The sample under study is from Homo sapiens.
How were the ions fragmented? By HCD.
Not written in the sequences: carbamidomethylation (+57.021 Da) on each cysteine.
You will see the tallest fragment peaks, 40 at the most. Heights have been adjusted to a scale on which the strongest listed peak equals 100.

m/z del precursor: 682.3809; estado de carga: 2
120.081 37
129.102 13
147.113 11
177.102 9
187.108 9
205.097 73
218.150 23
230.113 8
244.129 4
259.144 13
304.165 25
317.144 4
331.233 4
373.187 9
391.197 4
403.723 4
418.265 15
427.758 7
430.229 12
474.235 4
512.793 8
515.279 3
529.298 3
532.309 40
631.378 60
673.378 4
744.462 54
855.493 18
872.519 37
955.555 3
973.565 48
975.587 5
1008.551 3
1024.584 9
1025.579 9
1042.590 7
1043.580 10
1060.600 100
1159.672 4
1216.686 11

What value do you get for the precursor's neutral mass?
In daltons, 1362.747, from (m/z − 1.00728) × 2.

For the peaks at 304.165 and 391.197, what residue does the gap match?
The gap comes to 87.032. The residue that fits is serine (S), residue mass 87.032.

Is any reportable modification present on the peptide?
No, nothing to report.

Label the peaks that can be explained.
{"imm. F": 120.081, "y(1)-H2O+": 129.102, "y(1)+": 147.113, "a(2)+": 177.102, "int. VS": 187.108, "b(2)+": 205.097, "y(2)+": 218.150, "int. TQ": 230.113, "int. GVS": 244.129, "b(3)+": 304.165, "int. STQ": 317.144, "y(3)+": 331.233, "b(4)-H2O+": 373.187, "b(4)+": 391.197, "y(4)+": 418.265, "y(8)-H2O++": 427.758, "int. STQL": 430.229, "b(5)-H2O+": 474.235, "y(5)-NH3+": 515.279, "y(5)+": 532.309, "y(6)+": 631.378, "prec-H2O++": 673.378, "y(7)+": 744.462, "y(8)-NH3+": 855.493, "y(8)+": 872.519, "y(9)-H2O+": 955.555, "y(9)+": 973.565, "y(10)-H2O+": 1042.590, "y(10)-NH3+": 1043.580, "y(10)+": 1060.600, "y(11)+": 1159.672, "y(12)+": 1216.686}

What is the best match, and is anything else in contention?
FGVSTQLVNSIAK (prob. 99%)

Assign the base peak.
The signal at m/z 1060.600 corresponds to y(10)+, namely the last 10 residues (STQLVNSIAK), charge 1+.

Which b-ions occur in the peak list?
b2, b3 and b4.

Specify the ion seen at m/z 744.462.
The m/z 744.462 peak is y(7)+, meaning the last 7 residues (LVNSIAK), charge 1+.